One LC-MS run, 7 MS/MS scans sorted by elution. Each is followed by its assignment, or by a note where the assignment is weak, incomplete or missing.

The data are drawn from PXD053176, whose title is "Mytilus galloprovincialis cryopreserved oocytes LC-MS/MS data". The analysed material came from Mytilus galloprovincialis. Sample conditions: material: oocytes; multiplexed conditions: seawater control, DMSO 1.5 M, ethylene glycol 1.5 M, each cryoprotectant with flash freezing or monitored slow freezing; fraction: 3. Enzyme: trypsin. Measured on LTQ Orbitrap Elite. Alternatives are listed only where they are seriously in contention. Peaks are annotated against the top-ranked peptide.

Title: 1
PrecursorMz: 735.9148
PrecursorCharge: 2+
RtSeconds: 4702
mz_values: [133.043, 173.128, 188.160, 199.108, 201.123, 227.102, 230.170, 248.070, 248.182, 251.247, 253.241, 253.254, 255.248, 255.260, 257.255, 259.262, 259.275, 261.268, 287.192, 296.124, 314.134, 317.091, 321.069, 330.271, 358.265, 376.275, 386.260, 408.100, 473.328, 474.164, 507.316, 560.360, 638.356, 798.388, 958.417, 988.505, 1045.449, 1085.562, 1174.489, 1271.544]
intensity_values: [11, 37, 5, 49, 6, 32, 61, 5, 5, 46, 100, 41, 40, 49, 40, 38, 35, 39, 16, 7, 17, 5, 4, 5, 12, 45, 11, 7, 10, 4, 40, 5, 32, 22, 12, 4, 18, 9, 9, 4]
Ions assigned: 230.170 = tag ion; 376.275 = y1; 287.192 = b1; 358.265 = a2; 386.260 = b2; 473.328 = y2; 1085.562 = y8; 560.360 = y3; 988.505 = y7
Plausible peptides: {"(+229.16)-GVPPTDDSPK(+229.16)": 0.90}
Modifications: a TMT 6/10/11-plex tag on the N-terminus and a TMT 6/10/11-plex tag on K10
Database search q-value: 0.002
Source protein: Alanine--tRNA ligase (MGAL_10B044432, A0A8B6C9A5)
Protein positions: 476-485
Stretches of unproven order: P4-D7

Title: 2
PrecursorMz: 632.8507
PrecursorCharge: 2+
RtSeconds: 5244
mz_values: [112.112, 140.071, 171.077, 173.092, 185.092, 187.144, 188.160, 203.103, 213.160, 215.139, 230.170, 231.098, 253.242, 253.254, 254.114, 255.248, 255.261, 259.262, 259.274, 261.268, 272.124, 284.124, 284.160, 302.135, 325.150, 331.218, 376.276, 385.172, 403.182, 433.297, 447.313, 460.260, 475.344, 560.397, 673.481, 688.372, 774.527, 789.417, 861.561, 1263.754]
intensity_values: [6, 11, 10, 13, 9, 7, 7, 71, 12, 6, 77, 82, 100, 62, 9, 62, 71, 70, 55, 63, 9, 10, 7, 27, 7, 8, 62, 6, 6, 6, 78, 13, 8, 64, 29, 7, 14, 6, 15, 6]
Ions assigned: 230.170 = tag ion; 376.276 = y1; 460.260 = b2; 331.218 = b1; 433.297 = y2
Plausible peptides: {"(+229.16)-TEAWDGK(+229.16)": 0.90}
Modifications: a TMT 6/10/11-plex tag on the N-terminus and a TMT 6/10/11-plex tag on K7
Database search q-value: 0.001
Source protein: protein disulfide-isomerase (MGAL_10B043772, A0A8B6FXU3)
Protein positions: 377-383
Stretches of unproven order: A3-D5

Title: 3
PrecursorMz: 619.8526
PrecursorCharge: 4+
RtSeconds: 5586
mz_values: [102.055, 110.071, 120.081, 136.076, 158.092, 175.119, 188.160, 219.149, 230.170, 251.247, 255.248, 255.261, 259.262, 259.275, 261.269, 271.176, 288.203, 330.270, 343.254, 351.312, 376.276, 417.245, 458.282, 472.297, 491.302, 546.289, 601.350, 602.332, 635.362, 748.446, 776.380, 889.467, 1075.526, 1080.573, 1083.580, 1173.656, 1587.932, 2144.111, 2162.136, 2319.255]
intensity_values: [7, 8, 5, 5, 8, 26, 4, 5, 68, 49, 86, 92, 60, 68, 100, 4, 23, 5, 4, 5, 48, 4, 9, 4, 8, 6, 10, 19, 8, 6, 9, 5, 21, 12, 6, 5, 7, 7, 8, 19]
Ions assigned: 230.170 = tag ion; 175.119 = y1; 288.203 = y2; 1075.526 = y9; 776.380 = y6; 458.282 = b2; 158.092 = y1-NH3; 1587.932 = b8; 102.055 = immonium E; 546.289 = y4; 889.467 = y7; 271.176 = y2-NH3; 343.254 = b1; 417.245 = y3
Plausible peptides: {"(+229.16)-IDK(+229.16)NK(+229.16)DGEITEEELR": 0.99}
Modifications: a TMT 6/10/11-plex tag on the N-terminus, a TMT 6/10/11-plex tag on K3 and a TMT 6/10/11-plex tag on K5
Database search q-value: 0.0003
Source protein: Reticulocalbin-3 (MGAL_10B092212B, A0A8B6GTW9)
Protein positions: 112-126
Stretches of unproven order: K3-D6, G7-E8, T10-E11

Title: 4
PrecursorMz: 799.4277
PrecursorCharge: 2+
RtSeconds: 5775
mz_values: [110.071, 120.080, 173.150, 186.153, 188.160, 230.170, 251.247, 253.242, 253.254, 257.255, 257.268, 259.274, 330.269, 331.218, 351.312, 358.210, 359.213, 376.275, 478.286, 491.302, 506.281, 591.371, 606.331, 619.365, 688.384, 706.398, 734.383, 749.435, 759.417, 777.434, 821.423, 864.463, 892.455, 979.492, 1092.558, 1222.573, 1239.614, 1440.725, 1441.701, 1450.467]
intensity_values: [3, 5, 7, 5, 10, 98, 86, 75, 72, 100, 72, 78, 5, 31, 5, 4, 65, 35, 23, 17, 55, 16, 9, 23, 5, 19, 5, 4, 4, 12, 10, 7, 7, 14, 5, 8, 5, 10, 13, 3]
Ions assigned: 230.170 = tag ion; 359.213 = b1; 506.281 = b2; 376.275 = y1; 331.218 = a1; 619.365 = b3; 478.286 = a2; 706.398 = b4; 491.302 = y2; 591.371 = a3; 979.492 = y7; 777.434 = b5; 821.423 = y5; 606.331 = y3; 1222.573 = b9; 892.455 = y6; 864.463 = b6; 734.383 = y4; 1092.558 = y8; 688.384 = b4-H2O; 120.080 = immonium F; 749.435 = a5; 759.417 = b5-H2O
Plausible peptides: {"(+229.16)-EFISASQDDK(+229.16)": 0.99}
Modifications: a TMT 6/10/11-plex tag on the N-terminus and a TMT 6/10/11-plex tag on K10
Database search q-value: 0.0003
Source protein: Ig-like domain-containing protein (MGAL_10B071554, A0A8B6EEH3)
Protein positions: 1269-1278
Stretches of unproven order: none

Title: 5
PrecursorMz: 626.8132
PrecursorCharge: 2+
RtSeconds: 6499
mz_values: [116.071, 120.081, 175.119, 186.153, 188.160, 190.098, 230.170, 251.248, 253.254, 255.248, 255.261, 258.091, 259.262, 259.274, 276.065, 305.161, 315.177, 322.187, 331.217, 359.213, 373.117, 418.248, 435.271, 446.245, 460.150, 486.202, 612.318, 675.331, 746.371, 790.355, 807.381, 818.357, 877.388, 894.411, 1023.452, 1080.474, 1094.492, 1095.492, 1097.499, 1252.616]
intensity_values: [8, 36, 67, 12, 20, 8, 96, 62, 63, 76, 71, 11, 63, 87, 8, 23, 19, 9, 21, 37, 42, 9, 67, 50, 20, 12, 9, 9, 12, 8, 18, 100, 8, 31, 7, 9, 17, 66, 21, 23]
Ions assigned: 818.357 = b5; 230.170 = tag ion; 175.119 = y1; 435.271 = y3; 446.245 = b2; 373.117 = internal PC(+57.02)D; 359.213 = b1; 120.081 = immonium F; 894.411 = y7; 1252.616 = prec; 305.161 = y2-NH3; 331.217 = a1; 460.150 = internal SPC(+57.02)D; 807.381 = y6; 486.202 = internal PC(+57.02)DL; 322.187 = y2; 418.248 = a2; 790.355 = y6-NH3; 877.388 = y7-NH3
Plausible peptides: {"(+229.16)-ESPC(+57.02)DLFR": 0.99}
Modifications: a TMT 6/10/11-plex tag on the N-terminus and carbamidomethylation on C4
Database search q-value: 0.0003
Source protein: Sialate O-acetylesterase (MGAL_10B084348, A0A8B6E4N6)
Protein positions: 494-501
Stretches of unproven order: P3-D5

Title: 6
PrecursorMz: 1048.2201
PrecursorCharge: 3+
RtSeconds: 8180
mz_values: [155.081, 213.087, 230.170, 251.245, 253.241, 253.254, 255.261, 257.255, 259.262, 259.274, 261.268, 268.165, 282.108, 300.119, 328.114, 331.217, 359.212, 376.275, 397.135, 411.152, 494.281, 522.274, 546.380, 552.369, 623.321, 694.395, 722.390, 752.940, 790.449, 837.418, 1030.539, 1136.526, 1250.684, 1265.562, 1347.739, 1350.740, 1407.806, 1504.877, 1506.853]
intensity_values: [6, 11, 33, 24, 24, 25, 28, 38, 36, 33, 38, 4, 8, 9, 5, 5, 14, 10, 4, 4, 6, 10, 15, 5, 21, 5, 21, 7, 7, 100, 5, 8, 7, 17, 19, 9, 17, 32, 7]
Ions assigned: 837.418 = b5; 230.170 = tag ion; 1504.877 = y9; 623.321 = b3; 722.390 = b4; 1265.562 = b9; 546.380 = y3; 359.212 = b1; 213.087 = internal DP; 522.274 = b2; 376.275 = y1; 300.119 = internal PDS; 282.108 = internal PDS-H2O; 1136.526 = b8; 752.940 = y9++; 790.449 = y5; 494.281 = a2; 331.217 = a1; 694.395 = a4; 552.369 = internal PPK(+229.16); 328.114 = internal DPD
Plausible peptides: {"(+229.16)-EYTVDPDSEM(+15.99)LLPPK(+229.16)YEDAVK(+229.16)": 0.99}
Modifications: a TMT 6/10/11-plex tag on the N-terminus, oxidation on M10, a TMT 6/10/11-plex tag on K15 and a TMT 6/10/11-plex tag on K21
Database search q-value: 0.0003
Source protein: Lysosomal-associated transmembrane protein (MGAL_10B015531, A0A8B6EY18)
Protein positions: 226-246
Stretches of unproven order: P6-S8, M10-L12, P13-Y16, E17-D18, A19-V20

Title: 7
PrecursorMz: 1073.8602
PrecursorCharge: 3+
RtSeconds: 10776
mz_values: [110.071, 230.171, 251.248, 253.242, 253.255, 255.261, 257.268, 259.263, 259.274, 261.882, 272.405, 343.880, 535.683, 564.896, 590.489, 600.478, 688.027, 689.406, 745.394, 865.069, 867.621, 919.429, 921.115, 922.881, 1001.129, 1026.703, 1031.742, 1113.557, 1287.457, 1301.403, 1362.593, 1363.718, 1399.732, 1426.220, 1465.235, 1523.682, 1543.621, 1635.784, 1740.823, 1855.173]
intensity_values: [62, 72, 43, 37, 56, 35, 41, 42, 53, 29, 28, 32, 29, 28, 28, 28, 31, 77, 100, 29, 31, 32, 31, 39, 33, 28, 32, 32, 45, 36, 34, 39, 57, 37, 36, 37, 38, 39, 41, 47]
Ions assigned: 745.394 = b5; 689.406 = y4; 230.171 = tag ion; 110.071 = immonium H; 1635.784 = b13
Plausible peptides: {"(+229.16)-DALTDLLDEFGTDDHEGQSELPESK(+229.16)": 0.60, "(+229.16)-HTAK(+229.16)SYSC(+57.02)VC(+57.02)ENSYGQHTYSILR": 0.10}
More than one peptide fits the precursor and some of the fragments.